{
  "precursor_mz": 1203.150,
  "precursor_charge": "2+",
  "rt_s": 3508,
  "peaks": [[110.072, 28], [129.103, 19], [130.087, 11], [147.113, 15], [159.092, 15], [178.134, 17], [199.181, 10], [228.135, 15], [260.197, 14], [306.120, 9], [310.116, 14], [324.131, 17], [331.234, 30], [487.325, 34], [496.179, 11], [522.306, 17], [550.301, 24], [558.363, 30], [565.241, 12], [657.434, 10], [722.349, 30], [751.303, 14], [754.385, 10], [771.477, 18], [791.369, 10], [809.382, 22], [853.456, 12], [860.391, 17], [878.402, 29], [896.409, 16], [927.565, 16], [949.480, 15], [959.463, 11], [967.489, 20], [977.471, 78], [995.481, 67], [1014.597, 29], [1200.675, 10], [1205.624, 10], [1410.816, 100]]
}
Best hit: IIGEHGDSSVPLWSGVNVAGVALK
ID confidence: almost certain
Chemical formula: C108H173N29O33
Calculated mass: 2404.2751 Da
Cleavages seen: 15 of 23
Protein: L-lactate dehydrogenase C chain (LDHC, P07864)
Species: Homo sapiens
Stretches of unproven order: I1-H5, G6-D7, P11-L12, G15-V16, G20-V21
Peak labels: H immonium (110.072) | y1-H2O (129.103) | y1-NH3 (130.087) | y1 (147.113) | W immonium (159.092) | a2 (199.181) | int VAG (228.135) | y2 (260.197) | int GEH-H2O (306.120) | int HGD (310.116) | int GEH (324.131) | y3 (331.234) | y5 (487.325) | a5 (522.306) | b5 (550.301) | y6 (558.363) | y7 (657.434) | b7 (722.349) | y8 (771.477) | b8-H2O (791.369) | b8 (809.382) | b9-H2O (878.402) | b9 (896.409) | y10 (927.565) | a10 (967.489) | b10-H2O (977.471) | b10 (995.481) | y11 (1014.597) | y12 (1200.675) | b12 (1205.624) | y14 (1410.816)

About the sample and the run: Sample origin: Homo sapiens. Fragmentation = HCD.